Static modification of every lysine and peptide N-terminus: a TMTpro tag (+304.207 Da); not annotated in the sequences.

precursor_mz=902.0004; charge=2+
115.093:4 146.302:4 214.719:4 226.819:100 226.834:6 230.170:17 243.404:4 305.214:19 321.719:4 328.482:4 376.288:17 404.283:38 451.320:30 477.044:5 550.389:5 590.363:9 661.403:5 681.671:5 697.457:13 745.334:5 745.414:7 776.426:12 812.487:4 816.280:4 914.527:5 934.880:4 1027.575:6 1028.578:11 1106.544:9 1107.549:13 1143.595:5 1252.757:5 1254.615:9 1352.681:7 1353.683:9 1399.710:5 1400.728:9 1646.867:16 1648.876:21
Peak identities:
305.214,whole tag
376.288,a1
404.283,b1
451.320,y1
550.389,y2
590.363,b2
661.403,b3
697.457,y3
776.426,b4
812.487,y4
1027.575,y6
1106.544,b7
1352.681,b9
1353.683,b9 isotope
1399.710,y9
Potential peptides: {"VWADNTDFVK": 0.99}
Modified residues: only the fixed ones; Calculated monoisotopic mass: 1801.9860 Da; Mass error: +0.1 ppm; Explained intensity: 41%; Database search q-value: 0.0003; Neutral mass: 1801.986 Da

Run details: Proteolysis: trypsin. The experiment used Orbitrap Fusion Lumos as its mass spectrometer.